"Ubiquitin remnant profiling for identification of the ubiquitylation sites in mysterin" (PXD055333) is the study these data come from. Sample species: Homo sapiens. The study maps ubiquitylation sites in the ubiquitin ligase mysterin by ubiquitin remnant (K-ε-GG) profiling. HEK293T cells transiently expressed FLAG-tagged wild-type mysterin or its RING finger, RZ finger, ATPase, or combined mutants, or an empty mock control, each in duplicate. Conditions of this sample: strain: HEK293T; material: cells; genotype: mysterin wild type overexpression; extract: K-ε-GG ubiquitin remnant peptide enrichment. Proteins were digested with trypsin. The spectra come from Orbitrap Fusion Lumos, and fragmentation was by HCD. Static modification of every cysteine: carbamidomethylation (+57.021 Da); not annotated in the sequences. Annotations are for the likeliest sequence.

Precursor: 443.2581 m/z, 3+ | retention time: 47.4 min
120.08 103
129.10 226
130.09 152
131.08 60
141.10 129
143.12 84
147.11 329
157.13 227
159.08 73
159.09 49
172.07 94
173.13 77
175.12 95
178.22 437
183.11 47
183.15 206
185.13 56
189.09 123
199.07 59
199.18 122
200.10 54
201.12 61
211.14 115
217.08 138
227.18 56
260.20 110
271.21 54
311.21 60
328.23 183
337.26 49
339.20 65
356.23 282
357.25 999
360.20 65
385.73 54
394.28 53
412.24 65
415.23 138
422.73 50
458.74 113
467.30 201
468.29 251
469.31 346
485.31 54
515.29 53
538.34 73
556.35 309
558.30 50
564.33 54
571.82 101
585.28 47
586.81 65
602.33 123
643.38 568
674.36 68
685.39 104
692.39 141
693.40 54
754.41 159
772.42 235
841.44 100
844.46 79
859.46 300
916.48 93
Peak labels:
147.11  y1 +K
260.20  y2 +L
357.25  y3 +P
485.31  y4 +Q
643.38  y6 +SA
859.46  y8 +SE
356.23  b2 +K[GG]L
469.31  b3 +L
556.35  b4 +S
685.39  b5 +E
772.42  b6 +S
129.10  y1-H2O
130.09  y1-NH3
467.30  y4-H2O
468.29  y4-NH3
841.44  y8-H2O
339.20  b2-NH3
538.34  b4-H2O
754.41  b6-H2O
328.23  a2
131.08  int. SA-CO
159.08  int. SA
173.13  int. LS-CO
183.11  int. LS-H2O
183.15  int. PL-CO
189.09  int. SE-CO
199.07  int. SE-H2O
199.18  int. LL-CO
200.10  int. AQ
201.12  int. LS
211.14  int. PL
217.08  int. SE
227.18  int. LL
Best candidate: K[GG]LLSESAQPLK
Confidence in the match: 99%
Runners-up: -
PTMs: a diglycine remnant of ubiquitin on K1; Error: +1.3 ppm; Intensity explained: 68%; Protein: Thioredoxin-related transmembrane protein 1 (TMX1, Q9H3N1); Residues: 223-233; Neutral mass: 1326.752 Da; Order taken from the database: K1-L2